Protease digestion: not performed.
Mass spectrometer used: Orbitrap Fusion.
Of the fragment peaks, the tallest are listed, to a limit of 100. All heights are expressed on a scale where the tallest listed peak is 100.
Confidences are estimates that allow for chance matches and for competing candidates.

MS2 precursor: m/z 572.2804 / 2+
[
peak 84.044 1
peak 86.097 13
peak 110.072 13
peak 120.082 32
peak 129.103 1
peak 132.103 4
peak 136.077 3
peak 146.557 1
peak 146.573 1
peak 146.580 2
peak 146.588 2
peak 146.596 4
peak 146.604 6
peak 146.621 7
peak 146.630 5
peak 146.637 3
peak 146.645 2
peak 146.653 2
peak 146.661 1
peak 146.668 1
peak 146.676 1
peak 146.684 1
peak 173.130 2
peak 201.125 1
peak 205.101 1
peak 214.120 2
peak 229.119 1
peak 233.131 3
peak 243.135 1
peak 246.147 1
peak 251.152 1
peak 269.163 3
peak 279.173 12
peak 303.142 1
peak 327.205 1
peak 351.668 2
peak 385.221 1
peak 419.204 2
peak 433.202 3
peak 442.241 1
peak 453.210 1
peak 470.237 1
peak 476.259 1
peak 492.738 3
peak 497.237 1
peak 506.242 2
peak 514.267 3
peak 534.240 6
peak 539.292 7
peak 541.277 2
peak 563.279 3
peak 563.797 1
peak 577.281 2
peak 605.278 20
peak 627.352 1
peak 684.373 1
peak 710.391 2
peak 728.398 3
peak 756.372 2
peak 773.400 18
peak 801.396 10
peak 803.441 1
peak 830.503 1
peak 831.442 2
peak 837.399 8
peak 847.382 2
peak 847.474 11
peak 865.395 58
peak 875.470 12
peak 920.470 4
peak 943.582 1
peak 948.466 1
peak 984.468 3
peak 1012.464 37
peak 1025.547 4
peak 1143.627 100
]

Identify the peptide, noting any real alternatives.
RTM[Oxidation]EAPYFL
How sure: 98%
Runners-up: n/a

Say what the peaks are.
84.044  imm E-H2O
86.097  imm L/I
120.082  imm F
132.103  y1
136.077  imm Y
279.173  y2
303.142  b5²⁺
351.668  b6²⁺
433.202  b7²⁺
442.241  y3
470.237  b4-CH4SO
506.242  a4
534.240  b4
539.292  y4
541.277  b5-CH4SO
563.279  prec-H2O²⁺
577.281  a5
605.278  b5
801.396  b7-CH4SO
837.399  a7
847.382  b7-H2O
865.395  b7
948.466  b8-CH4SO
984.468  a8
1012.464  b8

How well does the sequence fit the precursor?
+2.8 ppm, based on a calculated m/z of 572.2788.